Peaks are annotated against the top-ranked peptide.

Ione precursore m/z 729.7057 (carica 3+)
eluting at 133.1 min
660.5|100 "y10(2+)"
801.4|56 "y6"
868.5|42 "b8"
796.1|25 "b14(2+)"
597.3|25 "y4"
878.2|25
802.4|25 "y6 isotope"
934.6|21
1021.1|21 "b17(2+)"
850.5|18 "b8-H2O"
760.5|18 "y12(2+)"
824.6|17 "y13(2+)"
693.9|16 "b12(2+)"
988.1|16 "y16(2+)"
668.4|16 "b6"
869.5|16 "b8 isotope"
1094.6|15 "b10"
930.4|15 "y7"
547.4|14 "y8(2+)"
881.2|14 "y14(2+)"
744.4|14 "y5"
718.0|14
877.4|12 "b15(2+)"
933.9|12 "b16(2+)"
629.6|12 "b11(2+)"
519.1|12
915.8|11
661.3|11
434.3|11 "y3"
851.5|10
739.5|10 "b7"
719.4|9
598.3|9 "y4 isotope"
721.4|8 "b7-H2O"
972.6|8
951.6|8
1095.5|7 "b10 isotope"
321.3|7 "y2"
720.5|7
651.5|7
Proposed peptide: VLTILQAEPEYEGFYIC(pam)K
Estimated confidence: 75%
Other contenders: something unlisted, probability 25%
Neutral mass: 2186.095 Da

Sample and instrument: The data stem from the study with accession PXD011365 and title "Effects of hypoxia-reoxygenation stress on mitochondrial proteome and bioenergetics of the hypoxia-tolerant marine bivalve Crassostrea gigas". Sample organism: Magallana gigas. Conditions of this sample: material: gill mitochondria; extract: phosphoprotein-enriched mitochondrial proteins. Enzyme used for proteolysis: trypsin. Ions fragmented via CID. Expect fragment mass errors of up to 0.5 m/z.